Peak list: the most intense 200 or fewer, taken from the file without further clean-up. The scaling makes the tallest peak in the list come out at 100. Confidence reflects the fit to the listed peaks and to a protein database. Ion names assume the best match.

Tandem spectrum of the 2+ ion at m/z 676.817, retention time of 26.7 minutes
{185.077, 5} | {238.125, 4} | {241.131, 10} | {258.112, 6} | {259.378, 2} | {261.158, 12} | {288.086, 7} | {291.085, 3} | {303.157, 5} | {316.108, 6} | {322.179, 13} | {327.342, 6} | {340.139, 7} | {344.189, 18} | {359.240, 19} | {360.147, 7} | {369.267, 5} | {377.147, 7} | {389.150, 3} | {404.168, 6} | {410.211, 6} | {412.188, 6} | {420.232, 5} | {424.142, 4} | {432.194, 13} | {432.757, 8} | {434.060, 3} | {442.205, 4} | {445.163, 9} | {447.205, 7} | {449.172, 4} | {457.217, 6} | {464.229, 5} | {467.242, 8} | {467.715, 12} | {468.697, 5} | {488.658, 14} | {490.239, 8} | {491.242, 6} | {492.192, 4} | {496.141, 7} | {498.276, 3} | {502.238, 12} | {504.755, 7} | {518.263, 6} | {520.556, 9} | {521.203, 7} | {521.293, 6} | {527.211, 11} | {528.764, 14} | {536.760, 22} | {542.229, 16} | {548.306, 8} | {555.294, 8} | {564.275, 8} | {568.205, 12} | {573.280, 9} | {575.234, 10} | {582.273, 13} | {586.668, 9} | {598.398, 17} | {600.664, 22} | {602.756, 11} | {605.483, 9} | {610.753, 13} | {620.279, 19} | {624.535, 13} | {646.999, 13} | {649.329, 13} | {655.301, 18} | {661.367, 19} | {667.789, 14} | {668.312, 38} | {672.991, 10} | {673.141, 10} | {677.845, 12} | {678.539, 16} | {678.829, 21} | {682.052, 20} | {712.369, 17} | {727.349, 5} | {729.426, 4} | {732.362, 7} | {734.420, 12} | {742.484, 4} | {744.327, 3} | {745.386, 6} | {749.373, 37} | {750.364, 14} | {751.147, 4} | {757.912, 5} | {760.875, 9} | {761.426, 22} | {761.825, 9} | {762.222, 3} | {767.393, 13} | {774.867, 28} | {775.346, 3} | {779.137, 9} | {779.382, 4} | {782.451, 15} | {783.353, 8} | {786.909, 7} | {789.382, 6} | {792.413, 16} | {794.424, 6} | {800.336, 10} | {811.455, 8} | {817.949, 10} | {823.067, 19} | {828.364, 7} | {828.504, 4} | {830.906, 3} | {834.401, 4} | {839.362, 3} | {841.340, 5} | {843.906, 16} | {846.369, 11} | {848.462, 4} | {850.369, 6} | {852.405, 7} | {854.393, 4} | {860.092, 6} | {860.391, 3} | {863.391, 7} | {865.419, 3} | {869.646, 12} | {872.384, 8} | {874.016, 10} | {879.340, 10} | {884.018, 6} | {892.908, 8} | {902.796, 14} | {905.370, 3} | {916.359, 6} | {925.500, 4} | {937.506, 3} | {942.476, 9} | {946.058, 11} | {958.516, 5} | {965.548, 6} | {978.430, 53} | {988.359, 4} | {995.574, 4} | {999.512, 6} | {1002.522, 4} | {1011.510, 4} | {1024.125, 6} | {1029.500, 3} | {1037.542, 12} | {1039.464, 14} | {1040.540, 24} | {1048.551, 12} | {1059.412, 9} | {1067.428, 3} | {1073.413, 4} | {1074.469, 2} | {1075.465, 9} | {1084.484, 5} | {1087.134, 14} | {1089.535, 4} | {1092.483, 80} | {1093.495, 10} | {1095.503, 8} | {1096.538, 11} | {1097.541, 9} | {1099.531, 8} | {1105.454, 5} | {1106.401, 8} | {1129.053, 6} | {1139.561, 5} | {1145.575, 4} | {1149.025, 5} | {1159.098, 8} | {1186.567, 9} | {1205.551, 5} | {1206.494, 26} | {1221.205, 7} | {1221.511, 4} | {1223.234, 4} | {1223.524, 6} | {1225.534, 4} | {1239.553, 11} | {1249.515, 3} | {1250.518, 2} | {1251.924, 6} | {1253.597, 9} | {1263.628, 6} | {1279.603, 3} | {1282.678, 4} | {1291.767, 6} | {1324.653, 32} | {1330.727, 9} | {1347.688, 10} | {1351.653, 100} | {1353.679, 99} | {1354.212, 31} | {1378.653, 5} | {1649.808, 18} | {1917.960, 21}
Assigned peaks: 359.240 -> y3 +LAR | 749.373 -> y6 +TEC[+57.0215] | 978.430 -> y8 +DN | 1092.483 -> y9 +N | 1239.553 -> y10 +F | 620.279 -> y10++ | 261.158 -> b2 +LF | 490.239 -> b4 +ND | 502.238 -> y4-NH3 | 846.369 -> y7-NH3 | 1074.469 -> y9-H2O | 1075.465 -> y9-NH3 | 668.312 -> precursor-NH3++ | 1093.495 -> y9 13C
ID: LFNDNTEC[+57.0215]LAR, probability 99%
Chemical formula: C56H89N17O20S
Intensity explained: 15%
Backbone bonds with an ion: 6 of 10
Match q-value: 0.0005
Protein match: Lactotransferrin (LTF, P02788)
Precursor neutral mass: 1351.619 Da
Cleavage: one end was not made by the enzyme

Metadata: Source species: Homo sapiens. The proteins were cleaved with trypsin. Instrument = maXis.